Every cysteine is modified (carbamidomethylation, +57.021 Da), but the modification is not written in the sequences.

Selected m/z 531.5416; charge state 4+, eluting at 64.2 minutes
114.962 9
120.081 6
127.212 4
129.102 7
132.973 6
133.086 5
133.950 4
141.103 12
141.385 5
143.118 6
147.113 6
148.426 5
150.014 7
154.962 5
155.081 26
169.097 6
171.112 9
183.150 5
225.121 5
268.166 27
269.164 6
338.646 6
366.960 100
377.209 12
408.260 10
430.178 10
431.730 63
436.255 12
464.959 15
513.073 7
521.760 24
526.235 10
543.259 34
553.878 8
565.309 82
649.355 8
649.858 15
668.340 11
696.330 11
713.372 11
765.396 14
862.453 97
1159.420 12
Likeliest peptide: VAPMSNLLPAPGLPPHGQQAK
Probability: 90%
Modified residues: none
Elemental formula: C95H155N27O26S
Calculated monoisotopic mass: 2122.1357 Da
Error: +0.7 ppm
Explained intensity: 60%
Bonds covered: 8 of 20
From protein: AT-rich interactive domain-containing protein 3B (ARID3B, Q8IVW6)
Residues: 134-154
Organism: Homo sapiens
Neutral mass: 2122.137 Da
Order not shown by the fragments: V1-A2, M4-L7, P9-A10, P11-L13, P15-A20
Marked peaks:
ion	m/z
y(8)+	862.453
y(11)++	565.309
y(8)++	431.730
internal PMSNL	543.259
b(3)+	268.166
internal PG	155.081
y(7)+	765.396
internal AP-CO	141.103
y(11)+++	377.209
internal PAPGL	436.255
b(7)+	713.372
internal PMSN	430.178
b(2)+	171.112
y(13)++	649.355
y(1)-H2O+	129.102
a(2)+	143.118
internal AP	169.097
y(1)+	147.113

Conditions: The sample is from Homo sapiens. Digest: trypsin. The fragmentation method was HCD.